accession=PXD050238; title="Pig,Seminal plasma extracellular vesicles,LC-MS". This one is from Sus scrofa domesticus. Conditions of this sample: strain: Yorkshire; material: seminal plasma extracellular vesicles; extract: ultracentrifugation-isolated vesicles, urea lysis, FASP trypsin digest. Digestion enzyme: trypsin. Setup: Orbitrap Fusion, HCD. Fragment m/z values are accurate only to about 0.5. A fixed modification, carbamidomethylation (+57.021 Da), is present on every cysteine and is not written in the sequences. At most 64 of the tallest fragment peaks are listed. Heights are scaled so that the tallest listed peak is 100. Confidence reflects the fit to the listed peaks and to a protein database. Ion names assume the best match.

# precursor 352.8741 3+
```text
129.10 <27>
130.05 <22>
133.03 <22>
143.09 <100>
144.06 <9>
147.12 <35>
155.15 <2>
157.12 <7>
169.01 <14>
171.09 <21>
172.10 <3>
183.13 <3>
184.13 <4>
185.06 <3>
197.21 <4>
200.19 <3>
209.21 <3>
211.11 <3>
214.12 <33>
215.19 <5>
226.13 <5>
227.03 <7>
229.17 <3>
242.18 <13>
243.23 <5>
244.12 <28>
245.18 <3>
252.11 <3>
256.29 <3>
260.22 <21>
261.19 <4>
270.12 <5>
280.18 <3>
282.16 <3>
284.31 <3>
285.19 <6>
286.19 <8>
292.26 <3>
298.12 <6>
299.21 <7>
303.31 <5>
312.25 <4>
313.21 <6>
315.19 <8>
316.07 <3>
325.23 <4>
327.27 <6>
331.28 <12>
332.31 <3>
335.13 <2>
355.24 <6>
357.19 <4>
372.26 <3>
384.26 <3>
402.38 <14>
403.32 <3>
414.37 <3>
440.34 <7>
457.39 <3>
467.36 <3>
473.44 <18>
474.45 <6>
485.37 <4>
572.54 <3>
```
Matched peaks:
147.12 y1
260.22 y2
331.28 y3
402.38 y4
473.44 y5
171.09 b2
286.19 b3
485.37 b5
129.10 y1-H2O
242.18 y2-H2O
143.09 a2
403.32 y4 isotope
474.45 y5 isotope
What it could be:
1. GIDQAVAAALK (confidence 99%)
Calculated mass: 1055.5975 Da
Matched intensity: 48%
Cleavages seen: 8 of 10
Observed mass: 1055.600 Da
Order not fixed by the main ion series: G1-I2, Q4-A5